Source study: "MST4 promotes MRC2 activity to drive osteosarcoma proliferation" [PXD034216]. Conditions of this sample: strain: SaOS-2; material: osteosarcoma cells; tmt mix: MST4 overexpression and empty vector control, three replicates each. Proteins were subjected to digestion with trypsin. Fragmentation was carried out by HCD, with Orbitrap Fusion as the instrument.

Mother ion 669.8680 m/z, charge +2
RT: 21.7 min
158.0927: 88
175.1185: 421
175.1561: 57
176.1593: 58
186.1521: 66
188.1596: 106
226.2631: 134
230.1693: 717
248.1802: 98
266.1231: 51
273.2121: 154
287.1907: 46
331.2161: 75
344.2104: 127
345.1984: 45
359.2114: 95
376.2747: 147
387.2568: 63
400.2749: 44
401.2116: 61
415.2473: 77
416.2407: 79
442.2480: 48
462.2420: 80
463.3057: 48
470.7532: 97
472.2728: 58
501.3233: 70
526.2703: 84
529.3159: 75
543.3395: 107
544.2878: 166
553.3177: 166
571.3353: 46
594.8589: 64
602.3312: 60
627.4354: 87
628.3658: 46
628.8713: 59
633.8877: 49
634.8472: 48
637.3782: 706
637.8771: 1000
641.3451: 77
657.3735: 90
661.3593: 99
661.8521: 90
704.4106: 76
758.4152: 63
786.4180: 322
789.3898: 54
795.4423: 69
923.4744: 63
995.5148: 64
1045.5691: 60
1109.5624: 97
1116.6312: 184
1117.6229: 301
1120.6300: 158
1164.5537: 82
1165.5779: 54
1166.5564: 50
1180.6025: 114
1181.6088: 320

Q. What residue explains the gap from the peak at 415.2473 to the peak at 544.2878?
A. The step is 129.0405; glutamate (E) has residue mass 129.0426 and matches it.

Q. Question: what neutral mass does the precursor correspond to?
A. Using (m/z − 1.00728) × 2, the mass is 1337.721 Da.

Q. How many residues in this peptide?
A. Peptide length = 9 residues.

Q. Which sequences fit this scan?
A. (+229.16)-NAELEHQLR (confidence 99%)

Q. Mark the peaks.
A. {"175.1185": "y1", "553.3177": "y4", "795.4423": "y6", "995.5148": "y8", "344.2104": "b1", "415.2473": "b2", "544.2878": "b3", "657.3735": "b4", "786.4180": "b5", "923.4744": "b6", "462.2420": "b6++", "526.2703": "b7++", "158.0927": "y1-NH3", "387.2568": "a2", "758.4152": "a5", "661.3593": "precursor-NH3++", "230.1693": "intact tag"}

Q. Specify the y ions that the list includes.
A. y1, y4, y6 and y8.

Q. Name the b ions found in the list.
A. b1, b2, b3, b4, b5, b6 and b7.

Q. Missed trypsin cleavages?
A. There are none.